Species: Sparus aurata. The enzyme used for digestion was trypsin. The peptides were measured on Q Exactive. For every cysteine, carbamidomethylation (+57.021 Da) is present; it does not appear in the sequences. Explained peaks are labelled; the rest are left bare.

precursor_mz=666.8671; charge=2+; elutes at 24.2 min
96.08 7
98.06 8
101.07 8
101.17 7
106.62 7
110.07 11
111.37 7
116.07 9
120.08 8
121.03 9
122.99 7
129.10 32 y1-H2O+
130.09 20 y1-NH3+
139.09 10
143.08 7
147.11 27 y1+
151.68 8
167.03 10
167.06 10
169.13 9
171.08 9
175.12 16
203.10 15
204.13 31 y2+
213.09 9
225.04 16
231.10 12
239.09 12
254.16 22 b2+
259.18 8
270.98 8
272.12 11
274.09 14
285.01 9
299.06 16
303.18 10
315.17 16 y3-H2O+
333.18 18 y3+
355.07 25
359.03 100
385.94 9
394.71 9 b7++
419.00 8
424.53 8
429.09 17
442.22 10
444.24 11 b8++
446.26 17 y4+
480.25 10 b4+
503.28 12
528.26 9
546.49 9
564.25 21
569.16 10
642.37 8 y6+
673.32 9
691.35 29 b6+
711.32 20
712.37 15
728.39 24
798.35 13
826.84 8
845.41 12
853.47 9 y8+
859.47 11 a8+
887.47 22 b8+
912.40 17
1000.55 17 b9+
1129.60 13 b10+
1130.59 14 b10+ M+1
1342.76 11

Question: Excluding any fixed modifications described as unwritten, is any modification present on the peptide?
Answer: Nope.

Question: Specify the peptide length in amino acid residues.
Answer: 12 residues.

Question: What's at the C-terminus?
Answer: Lysine, K.

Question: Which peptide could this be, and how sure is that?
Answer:
1) PRPEPNPVIEGK - 99%

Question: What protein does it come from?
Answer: NADH dehydrogenase [ubiquinone] 1 alpha subcomplex subunit 8 (NDUFA8, A0A671XTE8), residues 146 to 157.

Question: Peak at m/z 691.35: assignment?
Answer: The identity of the m/z 691.35 peak is b6+: the first 6 residues (PRPEPN), charge 1+.